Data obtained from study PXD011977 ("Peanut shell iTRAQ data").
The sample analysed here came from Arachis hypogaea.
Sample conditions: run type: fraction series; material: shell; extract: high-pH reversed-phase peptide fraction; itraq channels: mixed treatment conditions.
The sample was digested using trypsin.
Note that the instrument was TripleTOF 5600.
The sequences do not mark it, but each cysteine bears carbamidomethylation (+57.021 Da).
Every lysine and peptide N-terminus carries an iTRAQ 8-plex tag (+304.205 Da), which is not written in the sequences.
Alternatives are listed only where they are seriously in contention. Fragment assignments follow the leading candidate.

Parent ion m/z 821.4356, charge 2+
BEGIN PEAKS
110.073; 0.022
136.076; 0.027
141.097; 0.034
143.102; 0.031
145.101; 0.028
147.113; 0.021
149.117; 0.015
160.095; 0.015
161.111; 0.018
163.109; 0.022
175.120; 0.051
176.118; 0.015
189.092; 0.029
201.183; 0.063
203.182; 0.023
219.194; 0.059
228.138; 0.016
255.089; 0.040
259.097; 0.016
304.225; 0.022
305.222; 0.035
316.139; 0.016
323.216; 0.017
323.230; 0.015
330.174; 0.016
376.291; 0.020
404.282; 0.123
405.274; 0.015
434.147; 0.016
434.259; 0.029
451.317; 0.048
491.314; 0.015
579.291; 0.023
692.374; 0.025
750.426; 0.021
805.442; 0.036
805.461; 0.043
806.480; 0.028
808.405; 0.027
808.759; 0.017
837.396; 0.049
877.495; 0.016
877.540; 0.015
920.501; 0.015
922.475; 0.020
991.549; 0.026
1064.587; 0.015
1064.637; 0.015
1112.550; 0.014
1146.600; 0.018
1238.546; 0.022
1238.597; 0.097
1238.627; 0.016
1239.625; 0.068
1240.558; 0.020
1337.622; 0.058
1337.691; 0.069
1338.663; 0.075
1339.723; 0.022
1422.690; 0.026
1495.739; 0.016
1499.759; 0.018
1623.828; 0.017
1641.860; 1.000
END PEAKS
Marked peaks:
m/z 175.120: y1
m/z 330.174: y3-NH3
m/z 376.291: a1
m/z 404.282: b1
m/z 491.314: b2
m/z 579.291: y5
m/z 692.374: y6
m/z 805.461: y7
m/z 837.396: b5
m/z 920.501: y8
m/z 1146.600: b8-H2O
m/z 1238.597: y11
m/z 1641.860: prec
Proposed peptide: VSCADILTMATR (prob. 99%)
Monoisotopic mass: 1640.8533 Da; Intensity explained: 52%; Bond coverage: 7 of 11; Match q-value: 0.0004; Measured neutral mass: 1640.857 Da; Residues the ladder does not order: C3-A4, T8-T11